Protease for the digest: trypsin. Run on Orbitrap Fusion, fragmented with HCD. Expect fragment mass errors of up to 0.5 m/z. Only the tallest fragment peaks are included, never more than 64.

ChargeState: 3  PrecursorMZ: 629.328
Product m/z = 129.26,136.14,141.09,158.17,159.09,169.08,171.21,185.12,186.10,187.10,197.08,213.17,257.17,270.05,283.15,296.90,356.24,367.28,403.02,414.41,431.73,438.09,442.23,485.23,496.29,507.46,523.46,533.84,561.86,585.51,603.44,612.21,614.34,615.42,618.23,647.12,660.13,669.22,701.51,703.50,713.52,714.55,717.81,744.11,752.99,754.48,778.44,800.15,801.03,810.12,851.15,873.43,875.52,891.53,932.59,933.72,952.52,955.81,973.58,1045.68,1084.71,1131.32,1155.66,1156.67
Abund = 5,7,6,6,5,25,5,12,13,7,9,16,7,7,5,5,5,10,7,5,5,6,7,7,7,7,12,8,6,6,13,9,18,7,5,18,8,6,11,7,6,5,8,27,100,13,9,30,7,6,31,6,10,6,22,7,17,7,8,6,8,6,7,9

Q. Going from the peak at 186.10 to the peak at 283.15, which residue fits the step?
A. Measured gap 97.05 versus residue mass 97.05: a match to proline (P).

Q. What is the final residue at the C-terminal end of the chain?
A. Lysine, symbol K.

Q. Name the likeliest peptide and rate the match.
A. ANPVPDHAEELVEAGPLK (0.99)

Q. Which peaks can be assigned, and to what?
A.
ion	m/z
a2	158.17
b2-NH3	169.08
b2	186.10
b3	283.15
y4	414.41
y5	485.23
y6	614.34
y6 isotope	615.42
y12++	647.12
b13++	701.51
y7	713.52
y14-H2O++	744.11
y14++	752.99
y16++	851.15
y10	1084.71
y11	1155.66

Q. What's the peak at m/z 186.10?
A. m/z 186.10 = b2; the first 2 residues (AN), charge 1+.

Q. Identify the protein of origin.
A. ABC transporter related (Mchl_2209, B7KXI2), residues 264 to 281.

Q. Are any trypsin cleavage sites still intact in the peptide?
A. Zero missed sites.

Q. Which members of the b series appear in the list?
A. b2, b3 and b13.